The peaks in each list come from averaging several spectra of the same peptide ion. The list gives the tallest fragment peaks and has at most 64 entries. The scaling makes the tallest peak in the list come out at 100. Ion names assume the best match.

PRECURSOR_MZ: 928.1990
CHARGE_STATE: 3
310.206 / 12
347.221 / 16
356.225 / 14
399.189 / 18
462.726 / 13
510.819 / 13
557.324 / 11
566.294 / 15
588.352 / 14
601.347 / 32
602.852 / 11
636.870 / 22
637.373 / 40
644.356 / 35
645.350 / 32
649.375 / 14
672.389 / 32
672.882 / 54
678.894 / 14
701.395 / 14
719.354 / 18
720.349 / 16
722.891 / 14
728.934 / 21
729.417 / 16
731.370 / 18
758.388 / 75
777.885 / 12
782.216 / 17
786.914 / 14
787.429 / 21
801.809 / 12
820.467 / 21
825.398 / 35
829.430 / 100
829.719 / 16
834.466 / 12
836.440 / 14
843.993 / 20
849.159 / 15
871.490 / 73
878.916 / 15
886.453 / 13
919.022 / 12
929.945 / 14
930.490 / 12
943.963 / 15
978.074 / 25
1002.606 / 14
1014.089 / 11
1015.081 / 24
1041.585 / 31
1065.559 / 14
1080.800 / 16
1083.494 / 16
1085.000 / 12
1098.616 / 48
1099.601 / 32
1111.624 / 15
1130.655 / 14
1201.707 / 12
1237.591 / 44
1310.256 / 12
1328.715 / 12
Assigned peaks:
347.221	y(3) +SIK
644.356	y(6) +PAE
758.388	y(7) +N
829.430	y(8) +A
1041.585	y(10) +LV
1098.616	y(11) +G
1002.606	b(10)
1130.655	b(11) +Q
1201.707	b(12) +A
601.347	b(12)++
636.870	b(13)++ +A
672.389	b(14)++ +A
728.934	b(15)++ +L
871.490	b(18)++ +DLG
557.324	b(11)-NH3++
834.466	b(17)-NH3++
919.022	b(19)-H2O++
1310.256	b(27)-NH3++
1099.601	y(11) 13C
Candidates, best first:
  GLNVLLLHAAQAAALDLGLVANPAESIK | 90%
Formula: C125H212N34O37
Calculated mass: 2781.5753 Da
Explained intensity: 43%
Bonds covered: 12 of 27
Order not shown by the fragments: G1-A10, D16-L17, L19-V20, P23-E25, S26-K28

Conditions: Source species: Zea mays. Which fragmentation method? CID.